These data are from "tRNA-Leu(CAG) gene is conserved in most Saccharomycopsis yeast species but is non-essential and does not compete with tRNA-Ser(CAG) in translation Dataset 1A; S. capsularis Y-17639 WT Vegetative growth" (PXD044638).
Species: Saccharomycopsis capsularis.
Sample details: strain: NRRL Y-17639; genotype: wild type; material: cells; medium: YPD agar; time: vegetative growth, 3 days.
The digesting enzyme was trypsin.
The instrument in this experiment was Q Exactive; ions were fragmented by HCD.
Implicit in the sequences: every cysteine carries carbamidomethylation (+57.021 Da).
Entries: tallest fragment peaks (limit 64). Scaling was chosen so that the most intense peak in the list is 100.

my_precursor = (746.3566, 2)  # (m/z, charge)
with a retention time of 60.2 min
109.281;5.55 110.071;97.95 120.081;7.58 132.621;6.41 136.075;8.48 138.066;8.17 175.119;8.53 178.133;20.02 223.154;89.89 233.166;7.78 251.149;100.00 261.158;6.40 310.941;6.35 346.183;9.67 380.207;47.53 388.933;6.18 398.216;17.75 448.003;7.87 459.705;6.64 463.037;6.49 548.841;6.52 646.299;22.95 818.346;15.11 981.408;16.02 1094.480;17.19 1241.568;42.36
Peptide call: HLFLYGDFH(ox)GNR
Certainty: leaning, 75%
Peak assignments:
109.281;5.55[?] 110.071;97.95[H immonium] 120.081;7.58[F immonium] 132.621;6.41[?] 136.075;8.48[Y immonium] 138.066;8.17[?] 175.119;8.53[y1] 178.133;20.02[?] 223.154;89.89[a2] 233.166;7.78[int(LF-CO)] 251.149;100.00[b2] 261.158;6.40[int(LF)] 310.941;6.35[?] 346.183;9.67[y3] 380.207;47.53[b3-H2O] 388.933;6.18[?] 398.216;17.75[b3] 448.003;7.87[?] 459.705;6.64[?] 463.037;6.49[?] 548.841;6.52[?] 646.299;22.95[y5] 818.346;15.11[y7] 981.408;16.02[y8] 1094.480;17.19[y9] 1241.568;42.36[y10]